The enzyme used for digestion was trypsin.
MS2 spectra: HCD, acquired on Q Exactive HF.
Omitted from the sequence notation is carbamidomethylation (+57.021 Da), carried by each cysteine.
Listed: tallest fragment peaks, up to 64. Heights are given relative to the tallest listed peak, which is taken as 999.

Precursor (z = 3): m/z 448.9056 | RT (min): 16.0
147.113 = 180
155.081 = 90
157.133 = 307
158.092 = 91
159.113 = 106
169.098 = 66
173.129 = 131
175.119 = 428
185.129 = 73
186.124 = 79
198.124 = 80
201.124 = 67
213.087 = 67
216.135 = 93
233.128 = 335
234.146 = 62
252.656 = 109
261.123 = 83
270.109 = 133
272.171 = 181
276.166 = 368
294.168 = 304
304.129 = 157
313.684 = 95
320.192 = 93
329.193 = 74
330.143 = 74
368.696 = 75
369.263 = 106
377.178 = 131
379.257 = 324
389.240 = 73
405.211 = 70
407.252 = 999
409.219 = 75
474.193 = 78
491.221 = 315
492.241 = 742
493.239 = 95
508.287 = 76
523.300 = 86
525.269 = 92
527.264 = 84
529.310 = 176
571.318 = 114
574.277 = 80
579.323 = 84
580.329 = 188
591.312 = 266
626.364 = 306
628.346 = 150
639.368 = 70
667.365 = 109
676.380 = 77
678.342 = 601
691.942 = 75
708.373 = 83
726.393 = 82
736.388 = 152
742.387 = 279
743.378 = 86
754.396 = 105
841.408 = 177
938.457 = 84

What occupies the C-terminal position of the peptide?
Arginine, R.

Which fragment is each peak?
y1 175.119
y2 276.166
y3 405.211
y4 492.241
y5 591.312
y6 678.342
y7 841.408
y8 938.457
b2 294.168
b3 407.252
b4^2+ 252.656
b5 667.365
b6 754.396
y1-17 158.092
b3-18 389.240
b6-18 736.388
b6-18^2+ 368.696
a3 379.257
a5 639.368
int PY-28 233.128
int PY 261.123

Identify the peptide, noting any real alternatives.
RHIPYSVSETR
Confidence: 99%

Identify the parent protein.
Protein canopy homolog 4 (CNPY4, Q3SWX1), residues 74 to 84.

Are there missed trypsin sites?
1, located after R1.

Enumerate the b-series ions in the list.
b2, b3, b4, b5 and b6.

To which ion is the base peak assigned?
The peak at m/z 407.252 belongs to b3, i.e. the first 3 residues (RHI), charge 1+.